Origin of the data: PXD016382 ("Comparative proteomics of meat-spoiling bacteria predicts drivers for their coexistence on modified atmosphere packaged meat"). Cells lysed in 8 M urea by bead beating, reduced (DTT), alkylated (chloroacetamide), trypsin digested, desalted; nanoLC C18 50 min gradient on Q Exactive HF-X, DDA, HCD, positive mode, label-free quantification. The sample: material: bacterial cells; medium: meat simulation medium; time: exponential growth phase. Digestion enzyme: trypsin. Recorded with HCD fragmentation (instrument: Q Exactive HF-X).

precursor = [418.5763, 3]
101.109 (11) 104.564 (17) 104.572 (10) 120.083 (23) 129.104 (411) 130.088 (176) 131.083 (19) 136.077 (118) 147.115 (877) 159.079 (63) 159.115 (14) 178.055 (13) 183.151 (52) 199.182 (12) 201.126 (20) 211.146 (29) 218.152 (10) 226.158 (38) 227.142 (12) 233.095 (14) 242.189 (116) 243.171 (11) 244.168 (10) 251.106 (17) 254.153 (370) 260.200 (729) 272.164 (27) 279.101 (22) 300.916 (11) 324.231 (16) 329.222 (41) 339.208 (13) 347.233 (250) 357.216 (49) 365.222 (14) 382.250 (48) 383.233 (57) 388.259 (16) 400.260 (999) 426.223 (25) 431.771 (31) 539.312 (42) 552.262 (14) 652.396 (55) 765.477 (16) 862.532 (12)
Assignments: 426.22 is y3 +HNR, 539.31 is y4 +I, 652.40 is y5 +I, 765.48 is y6 +I, 862.53 is y7 +P, 431.77 is y7²⁺, 279.10 is b2 +YD, 251.11 is a2, 136.08 is Y immonium
ID: YDLPIIIHNR
Estimated probability: 90%
Lower-ranked matches: none found
Calculated monoisotopic mass: 1252.6928 Da | Mass error: +11.4 ppm | Matched intensity: 7% | Order taken from the database: Y1-D2, H8-R10